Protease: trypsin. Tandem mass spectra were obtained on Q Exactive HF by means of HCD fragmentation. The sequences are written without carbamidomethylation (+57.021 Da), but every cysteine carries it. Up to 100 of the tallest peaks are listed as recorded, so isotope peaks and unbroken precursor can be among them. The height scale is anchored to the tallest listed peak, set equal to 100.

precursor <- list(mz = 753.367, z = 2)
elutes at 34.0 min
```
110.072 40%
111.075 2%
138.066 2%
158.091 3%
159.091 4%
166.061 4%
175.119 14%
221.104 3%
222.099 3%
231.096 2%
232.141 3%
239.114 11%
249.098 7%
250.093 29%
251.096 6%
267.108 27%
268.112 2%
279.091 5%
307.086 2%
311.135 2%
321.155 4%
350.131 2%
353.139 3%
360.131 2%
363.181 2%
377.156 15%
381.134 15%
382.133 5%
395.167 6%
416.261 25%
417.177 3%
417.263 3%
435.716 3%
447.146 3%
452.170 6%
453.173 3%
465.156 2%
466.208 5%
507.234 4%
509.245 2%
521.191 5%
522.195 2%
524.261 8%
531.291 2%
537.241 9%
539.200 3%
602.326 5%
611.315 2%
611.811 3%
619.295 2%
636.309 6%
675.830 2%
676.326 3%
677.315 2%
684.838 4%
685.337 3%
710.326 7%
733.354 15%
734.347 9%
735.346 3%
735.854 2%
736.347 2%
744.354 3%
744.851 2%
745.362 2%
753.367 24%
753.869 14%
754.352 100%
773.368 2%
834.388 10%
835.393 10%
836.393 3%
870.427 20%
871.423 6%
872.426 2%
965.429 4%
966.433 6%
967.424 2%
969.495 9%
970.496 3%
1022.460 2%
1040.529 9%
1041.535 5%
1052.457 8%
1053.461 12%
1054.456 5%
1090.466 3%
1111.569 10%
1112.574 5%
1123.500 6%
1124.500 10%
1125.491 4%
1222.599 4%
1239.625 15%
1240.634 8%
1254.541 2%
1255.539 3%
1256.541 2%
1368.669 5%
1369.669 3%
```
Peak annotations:
- 110.072: imm(H)
- 111.075: imm(H) iso1
- 158.091: y1-NH3
- 175.119: y1
- 239.114: a2
- 249.098: b2-H2O
- 267.108: b2
- 268.112: b2 iso1
- 377.156: b3-H2O
- 395.167: b3
- 416.261: y4
- 417.263: y4 iso1
- 435.716: y8^2
- 466.208: b4
- 509.245: a5
- 531.291: y5
- 537.241: b5
- 602.326: y6
- 611.315: y12-H2O^2
- 611.811: y12-H2O^2 iso1
- 636.309: b6
- 675.830: y13-H2O^2
- 676.326: y13-NH3^2
- 684.838: y13^2
- 685.337: y13^2 iso1
- 753.367: precursor^2
- 753.869: precursor^2 iso1
- 773.368: b7
- 870.427: y8
- 871.423: y8 iso1
- 872.426: y8 iso2
- 969.495: y9
- 970.496: y9 iso1
- 1040.529: y10
- 1041.535: y10 iso1
- 1090.466: b10
- 1111.569: y11
- 1112.574: y11 iso1
- 1222.599: y12-NH3
- 1239.625: y12
- 1240.634: y12 iso1
- 1368.669: y13
- 1369.669: y13 iso1
Proposed sequence: HEQAAVHMADGLAR - near certain, 99%
Modifications: none
Intensity explained: 48%
Cleavages seen: 11 of 13
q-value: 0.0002